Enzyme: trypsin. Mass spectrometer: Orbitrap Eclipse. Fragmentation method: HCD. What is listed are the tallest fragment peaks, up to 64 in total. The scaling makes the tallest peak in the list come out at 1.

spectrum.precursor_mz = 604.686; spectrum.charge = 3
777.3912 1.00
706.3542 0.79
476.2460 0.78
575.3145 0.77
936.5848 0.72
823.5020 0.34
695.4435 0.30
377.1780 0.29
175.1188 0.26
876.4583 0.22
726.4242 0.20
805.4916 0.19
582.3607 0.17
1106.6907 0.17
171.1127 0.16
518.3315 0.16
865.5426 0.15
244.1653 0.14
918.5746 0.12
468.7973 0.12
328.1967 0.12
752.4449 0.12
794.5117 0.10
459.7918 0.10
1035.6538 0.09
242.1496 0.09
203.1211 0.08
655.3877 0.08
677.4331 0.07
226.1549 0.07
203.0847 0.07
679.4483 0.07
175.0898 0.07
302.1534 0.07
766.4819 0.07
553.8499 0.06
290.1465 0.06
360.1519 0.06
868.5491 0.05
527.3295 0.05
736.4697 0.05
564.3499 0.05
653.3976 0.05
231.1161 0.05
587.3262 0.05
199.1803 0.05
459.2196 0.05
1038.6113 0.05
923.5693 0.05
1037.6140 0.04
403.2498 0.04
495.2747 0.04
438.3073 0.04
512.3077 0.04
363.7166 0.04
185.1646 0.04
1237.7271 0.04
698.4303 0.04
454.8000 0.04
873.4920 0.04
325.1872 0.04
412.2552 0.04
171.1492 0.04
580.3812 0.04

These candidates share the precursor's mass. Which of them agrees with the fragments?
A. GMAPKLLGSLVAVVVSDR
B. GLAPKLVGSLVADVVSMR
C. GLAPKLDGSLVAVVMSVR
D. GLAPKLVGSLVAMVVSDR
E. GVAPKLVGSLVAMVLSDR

Option D, GLAPKLVGSLVAMVVSDR.

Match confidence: 99%
Annotated peaks:
171.11	b2
175.09	internal-AM-CO
175.12	y1
203.08	internal-AM
203.12	internal-MV-CO
226.15	internal-PK
231.12	internal-MV
242.15	b3
290.15	y2
302.15	internal-VAM
360.15	y3-NH3
377.18	y3
403.25	b9-H2O^2
412.26	b9^2
438.31	internal-PKLV
459.22	y4-NH3
459.79	b10-H2O^2
468.80	b10^2
476.25	y4
495.27	y9^2
518.33	b11^2
553.85	b12^2
575.31	y5
580.38	b6
582.36	internal-PKLVGS
679.45	b7
706.35	y6
736.47	b8
777.39	y7
805.49	b9-H2O
823.50	b9
876.46	y8
918.57	b10-H2O
936.58	b10
1035.65	b11
1106.69	b12
1237.73	b13
Likely also present: SRLAVQAFADALLVIPK [z=3] - y2 244.17, b5 527.33, b6 655.39, b7 726.42, y8 868.55, b8 873.49